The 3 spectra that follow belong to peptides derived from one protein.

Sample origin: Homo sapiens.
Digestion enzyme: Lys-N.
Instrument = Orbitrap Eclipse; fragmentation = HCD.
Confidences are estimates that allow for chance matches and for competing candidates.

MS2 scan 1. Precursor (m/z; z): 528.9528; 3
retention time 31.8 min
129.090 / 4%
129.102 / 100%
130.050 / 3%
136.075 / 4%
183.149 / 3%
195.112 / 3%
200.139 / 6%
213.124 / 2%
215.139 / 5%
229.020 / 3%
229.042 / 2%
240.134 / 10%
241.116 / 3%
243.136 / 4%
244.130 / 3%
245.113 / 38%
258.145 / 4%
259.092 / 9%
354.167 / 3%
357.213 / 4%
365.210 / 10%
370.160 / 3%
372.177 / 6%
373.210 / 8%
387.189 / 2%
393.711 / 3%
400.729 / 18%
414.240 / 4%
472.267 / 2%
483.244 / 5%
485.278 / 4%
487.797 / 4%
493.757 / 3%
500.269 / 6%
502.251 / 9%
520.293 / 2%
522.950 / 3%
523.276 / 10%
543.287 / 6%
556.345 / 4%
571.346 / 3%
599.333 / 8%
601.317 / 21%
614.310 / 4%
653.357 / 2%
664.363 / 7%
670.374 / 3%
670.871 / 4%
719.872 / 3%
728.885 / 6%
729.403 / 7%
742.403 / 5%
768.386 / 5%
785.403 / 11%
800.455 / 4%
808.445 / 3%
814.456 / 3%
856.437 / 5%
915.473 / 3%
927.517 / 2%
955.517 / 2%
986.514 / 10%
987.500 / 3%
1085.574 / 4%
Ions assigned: 245.113 (y2); 373.210 (y3); 502.251 (y4); 601.317 (y5); 729.403 (y6); 365.210 (y6 2+); 800.455 (y7); 400.729 (y7 2+); 915.473 (y8); 986.514 (y9); 493.757 (y9 2+); 1085.574 (y10); 543.287 (y10 2+); 664.363 (y12 2+); 728.885 (y13 2+); 258.145 (b2); 387.189 (b3); 500.269 (b4); 599.333 (b5); 670.374 (b6); 785.403 (b7); 856.437 (b8); 670.871 (b12 2+); 130.050 (y1-H2O); 719.872 (y13-H2O 2+); 240.134 (b2-H2O); 241.116 (b2-NH3); 370.160 (b3-NH3); 483.244 (b4-NH3); 653.357 (b6-NH3); 768.386 (b7-NH3); 571.346 (a5); 522.950 (prec-H2O 3+); 523.276 (prec-NH3 3+); 200.139 (int AK); 259.092 (int EE); 354.167 (int EEL-H2O); 357.213 (int KVE); 372.177 (int EEL)
Potential peptides:
1. KEELVADAKVEKPE [high]

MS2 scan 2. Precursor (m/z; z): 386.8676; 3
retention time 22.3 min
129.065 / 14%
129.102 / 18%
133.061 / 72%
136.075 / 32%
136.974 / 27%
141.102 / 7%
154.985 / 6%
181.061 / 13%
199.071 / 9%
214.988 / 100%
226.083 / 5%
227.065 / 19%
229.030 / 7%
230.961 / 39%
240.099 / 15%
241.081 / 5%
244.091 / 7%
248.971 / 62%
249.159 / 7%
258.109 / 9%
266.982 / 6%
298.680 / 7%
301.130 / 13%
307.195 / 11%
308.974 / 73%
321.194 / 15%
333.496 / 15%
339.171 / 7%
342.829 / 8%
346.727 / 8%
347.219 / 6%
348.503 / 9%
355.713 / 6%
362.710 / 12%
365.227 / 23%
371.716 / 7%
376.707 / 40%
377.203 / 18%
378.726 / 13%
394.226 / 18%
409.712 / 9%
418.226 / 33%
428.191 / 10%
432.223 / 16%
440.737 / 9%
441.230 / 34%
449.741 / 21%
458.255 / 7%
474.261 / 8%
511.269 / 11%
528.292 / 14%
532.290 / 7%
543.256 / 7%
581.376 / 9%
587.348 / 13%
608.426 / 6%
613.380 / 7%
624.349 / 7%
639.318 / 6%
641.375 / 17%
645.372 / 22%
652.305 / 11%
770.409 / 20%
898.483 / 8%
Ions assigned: 133.061 (y1); 365.227 (b3); 528.292 (b4); 641.375 (b5); 321.194 (b5 2+); 770.409 (b6); 898.483 (b7); 449.741 (b7 2+); 244.091 (y2-NH3); 347.219 (b3-H2O); 511.269 (b4-NH3); 624.349 (b5-NH3); 376.707 (b6-H2O 2+); 377.203 (b6-NH3 2+); 440.737 (b7-H2O 2+); 441.230 (b7-NH3 2+); 613.380 (a5); 543.256 (int HYLE); 136.075 (imm Y)
Potential peptides:
1. KVHYLEQQN [high]

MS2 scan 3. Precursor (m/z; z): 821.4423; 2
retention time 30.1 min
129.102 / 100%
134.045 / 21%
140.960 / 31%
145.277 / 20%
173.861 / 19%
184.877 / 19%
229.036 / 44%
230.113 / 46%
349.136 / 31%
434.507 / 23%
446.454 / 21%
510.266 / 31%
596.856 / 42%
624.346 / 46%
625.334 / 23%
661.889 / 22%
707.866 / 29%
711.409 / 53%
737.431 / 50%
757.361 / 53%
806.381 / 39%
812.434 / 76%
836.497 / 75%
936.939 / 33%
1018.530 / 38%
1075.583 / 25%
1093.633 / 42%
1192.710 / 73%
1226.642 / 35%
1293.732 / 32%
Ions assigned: 134.045 (y1); 349.136 (y3); 806.381 (y7); 1018.530 (y9); 1226.642 (y11); 707.866 (y13 2+); 624.346 (b6); 737.431 (b7); 836.497 (b8); 1093.633 (b10); 1192.710 (b11); 596.856 (b11 2+); 1293.732 (b12); 711.409 (b13 2+); 812.434 (prec-H2O 2+); 230.113 (int TQ)
Potential peptides:
1. KVTSHAIVKEVTQSD [high]

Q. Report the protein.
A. Neurofilament medium polypeptide (NEFM, P07197).

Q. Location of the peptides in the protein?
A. KVHYLEQQN (118-126), KEELVADAKVEKPE (598-611), KVTSHAIVKEVTQSD (902-916).

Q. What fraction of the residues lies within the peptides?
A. Sequence coverage: 38/916 residues, 4%.